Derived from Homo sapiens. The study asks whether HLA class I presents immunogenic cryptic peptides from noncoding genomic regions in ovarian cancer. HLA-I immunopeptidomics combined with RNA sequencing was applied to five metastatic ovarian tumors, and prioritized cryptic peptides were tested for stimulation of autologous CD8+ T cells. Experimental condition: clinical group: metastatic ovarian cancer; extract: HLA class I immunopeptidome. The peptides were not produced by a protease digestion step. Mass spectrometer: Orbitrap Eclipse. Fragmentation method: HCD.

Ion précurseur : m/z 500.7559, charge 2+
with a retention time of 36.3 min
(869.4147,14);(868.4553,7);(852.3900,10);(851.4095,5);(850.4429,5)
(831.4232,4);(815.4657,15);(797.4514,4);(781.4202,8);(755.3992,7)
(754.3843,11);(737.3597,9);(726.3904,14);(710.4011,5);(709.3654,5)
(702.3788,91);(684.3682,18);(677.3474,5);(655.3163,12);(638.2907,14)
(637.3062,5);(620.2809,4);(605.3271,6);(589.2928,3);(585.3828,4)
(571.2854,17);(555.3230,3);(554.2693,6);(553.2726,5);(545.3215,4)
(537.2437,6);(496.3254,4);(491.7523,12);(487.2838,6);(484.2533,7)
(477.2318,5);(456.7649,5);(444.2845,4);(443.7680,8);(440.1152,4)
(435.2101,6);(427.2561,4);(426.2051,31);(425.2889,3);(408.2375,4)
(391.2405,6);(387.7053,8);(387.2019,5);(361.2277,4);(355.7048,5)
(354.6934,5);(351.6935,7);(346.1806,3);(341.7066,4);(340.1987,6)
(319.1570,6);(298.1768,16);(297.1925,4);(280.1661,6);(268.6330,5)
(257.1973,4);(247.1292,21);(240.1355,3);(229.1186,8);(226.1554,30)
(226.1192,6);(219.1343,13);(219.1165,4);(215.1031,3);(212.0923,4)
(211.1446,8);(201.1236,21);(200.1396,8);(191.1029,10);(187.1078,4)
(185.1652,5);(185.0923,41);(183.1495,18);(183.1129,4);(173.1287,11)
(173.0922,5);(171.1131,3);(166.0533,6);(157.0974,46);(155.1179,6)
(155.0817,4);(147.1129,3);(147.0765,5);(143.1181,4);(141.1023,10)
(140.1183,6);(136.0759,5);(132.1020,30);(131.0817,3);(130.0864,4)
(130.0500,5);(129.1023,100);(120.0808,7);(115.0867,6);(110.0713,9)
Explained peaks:
m/z 132.1020: y1 +L
m/z 247.1292: y2 +D
m/z 226.1192: b2 +QP
m/z 554.2693: b5 +RGD
m/z 655.3163: b6 +T
m/z 754.3843: b7 +V
m/z 869.4147: b8 +D
m/z 435.2101: b8(2+)
m/z 229.1186: y2-18
m/z 537.2437: b5-17
m/z 268.6330: b5-18(2+)
m/z 637.3062: b6-18
m/z 638.2907: b6-17
m/z 319.1570: b6-18(2+)
m/z 737.3597: b7-17
m/z 851.4095: b8-18
m/z 852.3900: b8-17
m/z 426.2051: b8-18(2+)
m/z 726.3904: a7
m/z 491.7523: precursor-18(2+)
Proposed sequence: QPRGDTVDL
Chance of being right: 0.98
PTMs: none; Formula: C41H69N13O16; Theoretical neutral mass: 999.4985 Da; Intensity explained: 23%; Bonds covered: 5 of 8; Source protein: Alpha-N-acetylglucosaminidase (NAGLU, P54802); Protein positions: 718-726; Species: Homo sapiens; Observed mass: 999.497 Da; Stretches of unproven order: Q1-P2, R3-D5